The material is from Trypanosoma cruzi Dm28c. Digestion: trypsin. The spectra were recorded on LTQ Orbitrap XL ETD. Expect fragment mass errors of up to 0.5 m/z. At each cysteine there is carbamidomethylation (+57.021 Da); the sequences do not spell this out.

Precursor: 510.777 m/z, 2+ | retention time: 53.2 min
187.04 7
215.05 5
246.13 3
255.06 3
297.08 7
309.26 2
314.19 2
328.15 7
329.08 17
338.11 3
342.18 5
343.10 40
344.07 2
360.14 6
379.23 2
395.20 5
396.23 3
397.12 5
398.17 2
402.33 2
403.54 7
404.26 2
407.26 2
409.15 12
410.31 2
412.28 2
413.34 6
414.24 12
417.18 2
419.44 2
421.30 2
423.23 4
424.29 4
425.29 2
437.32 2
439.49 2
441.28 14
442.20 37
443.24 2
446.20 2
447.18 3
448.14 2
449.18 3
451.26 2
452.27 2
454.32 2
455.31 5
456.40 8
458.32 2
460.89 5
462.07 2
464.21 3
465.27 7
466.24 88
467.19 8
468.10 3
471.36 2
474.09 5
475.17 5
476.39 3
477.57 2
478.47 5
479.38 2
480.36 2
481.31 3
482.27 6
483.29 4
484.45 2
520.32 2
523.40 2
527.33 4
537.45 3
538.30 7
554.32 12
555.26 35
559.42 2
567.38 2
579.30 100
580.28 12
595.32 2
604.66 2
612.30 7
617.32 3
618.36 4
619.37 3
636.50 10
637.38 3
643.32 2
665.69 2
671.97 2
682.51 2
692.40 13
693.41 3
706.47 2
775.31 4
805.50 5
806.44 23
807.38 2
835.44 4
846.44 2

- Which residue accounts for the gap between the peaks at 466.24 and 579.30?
  Gap 113.06: leucine or isoleucine (L/I), residue mass 113.08.

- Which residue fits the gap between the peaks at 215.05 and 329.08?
  For a gap of 114.03, the match is asparagine (N), with residue mass 114.04.

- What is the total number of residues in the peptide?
  9 residues long.

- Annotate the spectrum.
  246.13 = y2 +AR, 409.15 = y3 +Y, 466.24 = y4 +G, 579.30 = y5 +L, 692.40 = y6 +I, 806.44 = y7 +N, 215.05 = b2 +DV, 329.08 = b3 +N, 442.20 = b4 +I, 555.26 = b5 +L, 612.30 = b6 +G, 775.31 = b7 +Y, 449.18 = y4-NH3, 424.29 = b4-H2O, 538.30 = b5-NH3, 595.32 = b6-NH3, 187.04 = a2, 414.24 = a4, 410.31 = y3 M+1, 443.24 = b4 M+1, 467.19 = y4 M+1, 580.28 = y5 M+1, 693.41 = y6 M+1, 807.38 = y7 M+1

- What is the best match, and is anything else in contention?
  DVNILGYAR (99%)

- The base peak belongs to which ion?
  That peak, m/z 579.30, is y5: the last 5 residues (LGYAR), charge 1+.

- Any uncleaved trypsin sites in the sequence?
  Zero.